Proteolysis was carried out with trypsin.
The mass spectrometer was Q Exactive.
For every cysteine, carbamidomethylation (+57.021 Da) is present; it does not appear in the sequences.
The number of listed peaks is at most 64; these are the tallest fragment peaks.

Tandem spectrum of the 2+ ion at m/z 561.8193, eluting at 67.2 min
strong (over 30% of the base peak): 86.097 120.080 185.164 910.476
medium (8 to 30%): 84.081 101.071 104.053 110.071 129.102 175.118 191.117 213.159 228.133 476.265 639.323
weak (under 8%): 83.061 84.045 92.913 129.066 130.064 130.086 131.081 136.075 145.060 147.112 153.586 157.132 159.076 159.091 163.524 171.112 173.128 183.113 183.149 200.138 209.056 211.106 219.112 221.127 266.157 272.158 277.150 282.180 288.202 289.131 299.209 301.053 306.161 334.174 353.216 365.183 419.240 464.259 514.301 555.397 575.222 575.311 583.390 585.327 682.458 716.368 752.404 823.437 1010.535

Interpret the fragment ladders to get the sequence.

The precursor m/z of 561.8193 at charge 2+ translates to a neutral mass of 1121.624 Da.

y-ion ladder, read starting at the C-terminus, from H2O plus a proton (19.018):
y1 175.118: +156.100 = R
y2 306.161: +131.043 = M
y3 419.240: +113.079 = L/I
y4 476.265: +57.025 = G
y5 639.323: +163.058 = Y
y6 752.404: +113.081 = L/I
y7 823.437: +71.033 = A
y8 910.476: +87.039 = S
Going from the last y ion to the whole peptide (MH+): 212.16 = a gap that may be L/I + V (this step gives no order)

These singly charged ions give only part of the sequence: <212.16>SALYGLMR. Each L may be isoleucine.

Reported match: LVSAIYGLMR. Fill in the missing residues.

LV accounts for the 212.16 gap (calc. 212.152).
Calculated mass 1121.627 Da; observed 1121.624 Da.

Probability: 99%
Peak labels: 86.097 Imm-L/I | 185.164 a2 | 910.476 y8 | 175.118 y1 | 213.159 b2 | 639.323 y5 | 476.265 y4 | 104.053 Imm-M | 752.404 y6 | 823.437 y7 | 136.075 Imm-Y | 272.158 int. SAI | 171.112 int. GL | 353.216 b4-H2O | 334.174 int. IYG | 419.240 y3 | 131.081 int. SA-CO | 306.161 y2 | 282.180 b3-H2O | 289.131 y2-NH3 | 159.076 int. SA